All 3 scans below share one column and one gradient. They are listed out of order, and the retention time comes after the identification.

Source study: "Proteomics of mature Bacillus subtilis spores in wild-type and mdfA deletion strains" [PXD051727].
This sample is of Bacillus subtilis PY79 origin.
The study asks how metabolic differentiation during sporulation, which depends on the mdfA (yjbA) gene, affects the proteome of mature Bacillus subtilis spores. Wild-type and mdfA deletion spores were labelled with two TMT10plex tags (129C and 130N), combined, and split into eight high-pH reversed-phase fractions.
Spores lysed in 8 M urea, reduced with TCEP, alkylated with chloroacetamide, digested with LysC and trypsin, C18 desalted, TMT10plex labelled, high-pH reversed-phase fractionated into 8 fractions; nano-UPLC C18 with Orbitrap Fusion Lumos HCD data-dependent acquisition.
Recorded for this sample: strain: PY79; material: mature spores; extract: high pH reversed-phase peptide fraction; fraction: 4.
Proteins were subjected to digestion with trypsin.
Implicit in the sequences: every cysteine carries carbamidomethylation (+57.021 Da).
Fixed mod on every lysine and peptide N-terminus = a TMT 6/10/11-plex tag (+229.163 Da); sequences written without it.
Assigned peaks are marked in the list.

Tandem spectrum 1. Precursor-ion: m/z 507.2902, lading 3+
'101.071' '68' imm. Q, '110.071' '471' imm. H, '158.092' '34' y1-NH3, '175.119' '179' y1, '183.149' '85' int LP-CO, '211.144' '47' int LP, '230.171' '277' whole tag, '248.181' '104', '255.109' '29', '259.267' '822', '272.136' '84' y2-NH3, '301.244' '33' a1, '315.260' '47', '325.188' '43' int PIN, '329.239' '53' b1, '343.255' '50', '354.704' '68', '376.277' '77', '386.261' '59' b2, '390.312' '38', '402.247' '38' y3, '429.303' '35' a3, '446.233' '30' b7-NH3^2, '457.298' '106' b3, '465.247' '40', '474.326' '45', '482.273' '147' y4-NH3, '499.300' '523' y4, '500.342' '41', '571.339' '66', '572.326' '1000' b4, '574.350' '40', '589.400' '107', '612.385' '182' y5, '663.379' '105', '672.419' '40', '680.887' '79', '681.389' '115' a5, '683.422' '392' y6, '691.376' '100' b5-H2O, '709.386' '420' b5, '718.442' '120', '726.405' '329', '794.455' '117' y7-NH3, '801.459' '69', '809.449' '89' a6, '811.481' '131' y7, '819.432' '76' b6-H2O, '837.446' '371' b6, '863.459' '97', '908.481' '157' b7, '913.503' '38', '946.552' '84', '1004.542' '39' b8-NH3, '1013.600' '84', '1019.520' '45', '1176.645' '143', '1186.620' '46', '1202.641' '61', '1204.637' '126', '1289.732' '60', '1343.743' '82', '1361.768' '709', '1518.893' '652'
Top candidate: VGAN[+0.9840]HQALPINR
Confidence in the match: firm, 99%
RT (min): 33.3

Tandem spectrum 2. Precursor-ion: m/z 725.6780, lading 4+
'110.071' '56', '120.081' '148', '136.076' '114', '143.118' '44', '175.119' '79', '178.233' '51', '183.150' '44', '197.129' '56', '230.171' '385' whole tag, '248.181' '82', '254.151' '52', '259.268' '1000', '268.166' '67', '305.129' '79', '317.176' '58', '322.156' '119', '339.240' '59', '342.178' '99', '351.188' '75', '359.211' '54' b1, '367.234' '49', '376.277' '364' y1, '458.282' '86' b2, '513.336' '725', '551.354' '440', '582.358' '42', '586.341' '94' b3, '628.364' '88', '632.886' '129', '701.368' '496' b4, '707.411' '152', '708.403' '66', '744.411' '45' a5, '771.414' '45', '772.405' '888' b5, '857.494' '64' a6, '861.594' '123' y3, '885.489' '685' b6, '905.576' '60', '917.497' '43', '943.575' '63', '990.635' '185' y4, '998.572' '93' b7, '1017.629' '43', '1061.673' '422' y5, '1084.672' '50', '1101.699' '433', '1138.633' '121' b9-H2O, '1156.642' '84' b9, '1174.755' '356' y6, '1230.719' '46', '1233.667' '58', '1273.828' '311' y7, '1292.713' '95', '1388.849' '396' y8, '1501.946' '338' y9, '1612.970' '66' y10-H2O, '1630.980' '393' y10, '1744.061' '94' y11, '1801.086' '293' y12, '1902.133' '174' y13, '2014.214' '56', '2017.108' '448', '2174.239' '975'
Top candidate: EVQN[+0.9840]AILTGIELDVLAEQKK
Confidence in the match: firm, 98%
RT (min): 104.3

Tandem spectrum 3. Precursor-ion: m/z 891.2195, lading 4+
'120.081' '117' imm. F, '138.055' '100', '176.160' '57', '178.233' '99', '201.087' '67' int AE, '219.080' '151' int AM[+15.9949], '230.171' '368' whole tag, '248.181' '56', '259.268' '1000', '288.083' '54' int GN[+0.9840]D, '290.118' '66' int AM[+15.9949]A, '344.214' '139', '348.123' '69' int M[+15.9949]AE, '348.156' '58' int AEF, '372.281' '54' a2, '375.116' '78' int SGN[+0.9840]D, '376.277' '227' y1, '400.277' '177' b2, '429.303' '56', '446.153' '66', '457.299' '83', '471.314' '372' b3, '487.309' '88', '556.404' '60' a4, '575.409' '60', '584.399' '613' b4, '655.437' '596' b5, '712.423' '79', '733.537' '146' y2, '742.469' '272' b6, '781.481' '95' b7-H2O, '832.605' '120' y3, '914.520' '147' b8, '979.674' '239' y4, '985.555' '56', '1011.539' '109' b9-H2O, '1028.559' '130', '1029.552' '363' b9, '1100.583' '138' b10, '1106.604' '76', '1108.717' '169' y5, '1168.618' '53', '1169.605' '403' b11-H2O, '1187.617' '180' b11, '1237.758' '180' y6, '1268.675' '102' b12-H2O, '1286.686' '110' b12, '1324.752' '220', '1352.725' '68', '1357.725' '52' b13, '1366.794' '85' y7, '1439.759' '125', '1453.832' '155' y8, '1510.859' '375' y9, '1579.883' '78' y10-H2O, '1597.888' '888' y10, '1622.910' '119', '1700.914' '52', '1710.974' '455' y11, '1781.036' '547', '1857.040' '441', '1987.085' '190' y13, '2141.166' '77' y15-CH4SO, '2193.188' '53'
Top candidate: GIAIASGN[+0.9840]DASVAM[+15.9949]AEFISGSEEEFVKK
Confidence in the match: firm, 99%
RT (min): 85.8